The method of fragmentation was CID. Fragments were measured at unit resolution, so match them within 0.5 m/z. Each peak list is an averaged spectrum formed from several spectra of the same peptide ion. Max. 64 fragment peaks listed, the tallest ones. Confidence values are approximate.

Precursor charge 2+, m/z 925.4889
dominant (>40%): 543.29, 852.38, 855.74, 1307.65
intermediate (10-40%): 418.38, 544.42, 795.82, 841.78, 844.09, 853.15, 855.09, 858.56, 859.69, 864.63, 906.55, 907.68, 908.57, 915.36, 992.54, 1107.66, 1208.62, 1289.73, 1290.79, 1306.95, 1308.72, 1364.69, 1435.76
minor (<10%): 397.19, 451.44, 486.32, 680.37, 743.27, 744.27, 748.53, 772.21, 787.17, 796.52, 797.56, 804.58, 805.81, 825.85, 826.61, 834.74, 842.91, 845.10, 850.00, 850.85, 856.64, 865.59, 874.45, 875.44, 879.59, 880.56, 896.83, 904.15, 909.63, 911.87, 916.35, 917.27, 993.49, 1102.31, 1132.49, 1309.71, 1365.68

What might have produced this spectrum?
(itraq8)-LC(cam)AVMLDTVGPELQ
Estimated confidence: 99%
Not ruled out: -

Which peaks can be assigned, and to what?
{"b1": 418.38, "y4": 486.32, "y5": 543.29, "y5 M+1": 544.42, "y7": 743.27, "b4": 748.53, "y8": 858.56, "y8 M+1": 859.69, "b5": 879.59, "b6": 992.54, "b6 M+1": 993.49, "b7": 1107.66, "b8": 1208.62, "b9-18": 1289.73, "b9-18 M+1": 1290.79, "b9": 1307.65, "b9 M+1": 1308.72, "b10": 1364.69, "b10 M+1": 1365.68}

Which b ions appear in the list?
b1, b4, b5, b6, b7, b8, b9 and b10.